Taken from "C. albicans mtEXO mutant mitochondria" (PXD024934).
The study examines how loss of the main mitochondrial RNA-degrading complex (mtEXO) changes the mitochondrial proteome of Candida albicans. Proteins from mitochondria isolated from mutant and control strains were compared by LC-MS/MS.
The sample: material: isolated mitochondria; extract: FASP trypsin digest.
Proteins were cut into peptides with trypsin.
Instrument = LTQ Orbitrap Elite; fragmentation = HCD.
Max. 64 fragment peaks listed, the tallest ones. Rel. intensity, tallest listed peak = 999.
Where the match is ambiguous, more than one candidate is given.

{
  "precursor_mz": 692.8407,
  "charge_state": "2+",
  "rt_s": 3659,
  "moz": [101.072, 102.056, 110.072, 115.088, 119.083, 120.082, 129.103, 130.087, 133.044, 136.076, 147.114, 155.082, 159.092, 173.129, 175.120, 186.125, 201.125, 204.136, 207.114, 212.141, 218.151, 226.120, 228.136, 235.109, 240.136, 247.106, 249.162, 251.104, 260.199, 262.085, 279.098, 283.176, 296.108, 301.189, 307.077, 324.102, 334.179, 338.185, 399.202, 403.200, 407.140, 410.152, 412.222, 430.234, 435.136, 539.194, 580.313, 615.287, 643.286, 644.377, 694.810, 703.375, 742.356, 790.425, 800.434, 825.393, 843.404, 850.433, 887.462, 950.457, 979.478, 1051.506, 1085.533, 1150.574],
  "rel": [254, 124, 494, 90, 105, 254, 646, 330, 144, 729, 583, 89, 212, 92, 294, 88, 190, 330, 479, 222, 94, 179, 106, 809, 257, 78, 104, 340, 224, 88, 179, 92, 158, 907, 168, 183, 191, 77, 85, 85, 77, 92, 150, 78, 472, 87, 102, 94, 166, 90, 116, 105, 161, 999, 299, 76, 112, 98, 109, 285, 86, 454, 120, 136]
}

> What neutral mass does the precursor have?
By the relation M = (m/z − 1.00728) × 2, M is 1383.667 Da.

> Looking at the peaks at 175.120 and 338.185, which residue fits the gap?
The spacing of 163.065 matches tyrosine (Y), whose residue mass is 163.063.

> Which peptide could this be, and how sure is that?
YAVTC[Carbamidomethyl]PGQGLYR (confidence 99%)

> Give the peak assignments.
imm Q at 101.072, imm C(cam) at 133.044, imm Y at 136.076, y1 at 175.120, a2 at 207.114, b2 at 235.109, b3 at 334.179, y2 at 338.185, y7 at 790.425, y8 at 950.457, y9 at 1051.506, y10 at 1150.574
Likely also present: DYLNHVTIEPGK, 2+, precursor 693.36. Ions: y1 at 147.114, y2 at 204.136, b2 at 279.098, y3 at 301.189, y4 at 430.234, b5 at 643.286, b6 at 742.356, b7 at 843.404, b9 at 1085.533